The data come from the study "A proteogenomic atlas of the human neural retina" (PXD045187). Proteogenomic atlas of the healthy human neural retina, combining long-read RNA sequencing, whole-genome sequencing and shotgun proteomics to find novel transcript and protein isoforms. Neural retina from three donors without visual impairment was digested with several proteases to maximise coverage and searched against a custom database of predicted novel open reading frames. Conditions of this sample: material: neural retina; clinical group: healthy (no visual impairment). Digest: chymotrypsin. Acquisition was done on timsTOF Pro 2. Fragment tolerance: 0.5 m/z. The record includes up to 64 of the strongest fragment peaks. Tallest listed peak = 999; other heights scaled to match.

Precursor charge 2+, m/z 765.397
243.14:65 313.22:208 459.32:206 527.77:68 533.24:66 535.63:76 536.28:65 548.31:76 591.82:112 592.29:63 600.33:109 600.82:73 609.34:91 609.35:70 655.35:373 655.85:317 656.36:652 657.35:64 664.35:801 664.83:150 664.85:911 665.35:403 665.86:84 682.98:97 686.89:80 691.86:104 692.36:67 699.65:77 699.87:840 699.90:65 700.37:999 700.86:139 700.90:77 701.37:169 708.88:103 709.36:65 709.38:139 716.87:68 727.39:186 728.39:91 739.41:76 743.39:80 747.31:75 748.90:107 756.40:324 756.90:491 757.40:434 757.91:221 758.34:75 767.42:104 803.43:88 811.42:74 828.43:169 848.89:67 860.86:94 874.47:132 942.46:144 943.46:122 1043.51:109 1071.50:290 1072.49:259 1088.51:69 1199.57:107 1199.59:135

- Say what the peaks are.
  459.32 -> y(4) | 803.43 -> y(7) | 874.47 -> y(8) | 656.36 -> b(6) | 727.39 -> b(7) | 828.43 -> b(8) | 942.46 -> b(9) | 1071.50 -> b(10) | 536.28 -> b(10)++ | 1199.59 -> b(11) | 600.33 -> b(11)++ | 664.35 -> b(12)++ | 699.87 -> b(13)++ | 709.38 -> b(7)-H2O | 811.42 -> b(8)-NH3 | 1043.51 -> a(10) | 313.22 -> a(3) or y(3)-H2O | 756.40 -> prec-H2O++ | 657.35 -> b(6) 13C | 728.39 -> b(7) 13C

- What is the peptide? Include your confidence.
  RLAAEDATNEKQAL (99%)

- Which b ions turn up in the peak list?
  b6, b7, b8, b9, b10, b11, b12 and b13.

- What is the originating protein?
  Neurofilament light polypeptide (NEFL, P07196), residues 147 to 160.